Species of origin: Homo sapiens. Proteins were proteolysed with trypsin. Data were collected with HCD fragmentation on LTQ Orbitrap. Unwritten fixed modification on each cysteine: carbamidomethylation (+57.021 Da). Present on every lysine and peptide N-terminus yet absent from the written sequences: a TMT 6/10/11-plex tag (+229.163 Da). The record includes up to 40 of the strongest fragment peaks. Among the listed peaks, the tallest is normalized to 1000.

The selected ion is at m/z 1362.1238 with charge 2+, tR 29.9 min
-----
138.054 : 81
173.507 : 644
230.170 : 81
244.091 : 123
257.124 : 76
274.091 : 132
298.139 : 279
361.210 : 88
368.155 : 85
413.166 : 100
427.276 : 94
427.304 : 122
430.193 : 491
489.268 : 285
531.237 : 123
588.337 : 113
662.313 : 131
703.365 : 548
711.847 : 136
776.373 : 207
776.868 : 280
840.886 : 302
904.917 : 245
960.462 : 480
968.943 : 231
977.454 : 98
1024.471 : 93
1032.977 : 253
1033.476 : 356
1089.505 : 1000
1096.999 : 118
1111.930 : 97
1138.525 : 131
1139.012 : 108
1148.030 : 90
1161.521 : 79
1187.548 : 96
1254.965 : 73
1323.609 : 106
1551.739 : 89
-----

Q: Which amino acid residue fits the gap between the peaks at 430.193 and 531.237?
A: The peaks are 101.044 apart, matching threonine (T) with residue mass 101.048.

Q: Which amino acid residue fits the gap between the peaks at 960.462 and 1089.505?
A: The interval measures 129.043 and matches glutamate (E), residue mass 129.043.

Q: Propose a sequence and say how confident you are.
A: MQVDQEEPHVEEQQQQTPAEN
Certainty: very high
Alternatives: n/a

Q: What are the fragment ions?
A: 230.170 tag ion, 244.091 y2-H2O, 257.124 int(QQ), 298.139 int(PAE), 361.210 b1, 413.166 y4-NH3, 430.193 y4, 489.268 b2, 531.237 y5, 588.337 b3, 703.365 b4, 711.847 b10^2, 776.373 b11^2, 776.868 b11^2+i, 840.886 b12^2, 904.917 b13^2, 960.462 b6, 968.943 b14^2, 1024.471 b15-NH3^2, 1032.977 b15^2, 1033.476 b15^2+i, 1089.505 b7, 1096.999 b16^2, 1138.525 b17-H2O^2, 1139.012 b17-NH3^2, 1187.548 b18-NH3^2, 1323.609 b9, 1551.739 b11